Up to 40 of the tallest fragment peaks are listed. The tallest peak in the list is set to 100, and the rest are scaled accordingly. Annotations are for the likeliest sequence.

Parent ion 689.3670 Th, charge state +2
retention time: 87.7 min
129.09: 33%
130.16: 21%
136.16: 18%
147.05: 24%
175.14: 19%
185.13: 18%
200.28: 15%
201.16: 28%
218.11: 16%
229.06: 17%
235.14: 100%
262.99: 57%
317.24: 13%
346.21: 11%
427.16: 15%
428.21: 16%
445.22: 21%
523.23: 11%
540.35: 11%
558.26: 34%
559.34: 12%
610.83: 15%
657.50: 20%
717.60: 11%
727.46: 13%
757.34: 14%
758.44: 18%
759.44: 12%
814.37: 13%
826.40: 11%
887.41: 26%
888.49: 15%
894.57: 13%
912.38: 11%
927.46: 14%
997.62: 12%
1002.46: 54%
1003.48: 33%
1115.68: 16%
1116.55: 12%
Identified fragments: 147.05 y1 +K | 218.11 y2 +A | 317.24 y3 +V | 445.22 y4 +Q | 558.26 y5 +L | 657.50 y6 +V | 758.44 y7 +T | 887.41 y8 +E | 1002.46 y9 +D | 1115.68 y10 +I | 262.99 b2 +DF | 129.09 y1-H2O | 201.16 y2-NH3 | 427.16 y4-H2O | 428.21 y4-NH3 | 540.35 y5-H2O | 235.14 a2 | 559.34 y5 iso1 | 888.49 y8 iso1 | 1003.48 y9 iso1 | 1116.55 y10 iso1
Call: DFIDETVLQVAK
Reliability: almost certain, 99%
Elemental formula: C62H100N14O21
Monoisotopic mass: 1376.7187 Da
Mass error: +0.5 ppm
Intensity explained: 68%
Bond coverage: 10 of 11
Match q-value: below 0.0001
Neutral mass: 1376.719 Da

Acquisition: Origin (species): Xenopus laevis. Sample conditions: material: egg extract; extract: biotinylated H3.3 N-terminal tail peptide pull-down, streptavidin beads. Protein cleavage by trypsin. Fragment spectra were generated by HCD and measured on Orbitrap Fusion. Expect fragment mass errors of up to 0.5 m/z.